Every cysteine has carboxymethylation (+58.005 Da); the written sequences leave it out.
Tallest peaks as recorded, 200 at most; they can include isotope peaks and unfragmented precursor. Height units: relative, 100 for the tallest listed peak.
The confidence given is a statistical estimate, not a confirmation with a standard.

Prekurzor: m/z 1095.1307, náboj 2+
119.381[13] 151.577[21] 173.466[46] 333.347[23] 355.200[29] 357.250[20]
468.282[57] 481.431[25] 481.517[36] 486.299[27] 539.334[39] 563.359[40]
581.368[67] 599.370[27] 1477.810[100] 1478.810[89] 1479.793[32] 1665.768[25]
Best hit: TLSALLLPAAGLDDVSLPVAPR 0.60
Peak identities:
539.334  y5
1477.810  y15
486.299  b5
599.370  b6
355.200  b4-H2O
468.282  b5-H2O
581.368  b6-H2O
1478.810  y15 iso1

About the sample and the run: Species: Homo sapiens. The sample: material: immortalized podocytes, streptavidin pulldown. Proteolysis: trypsin. For these measurements the instrument was Orbitrap Fusion.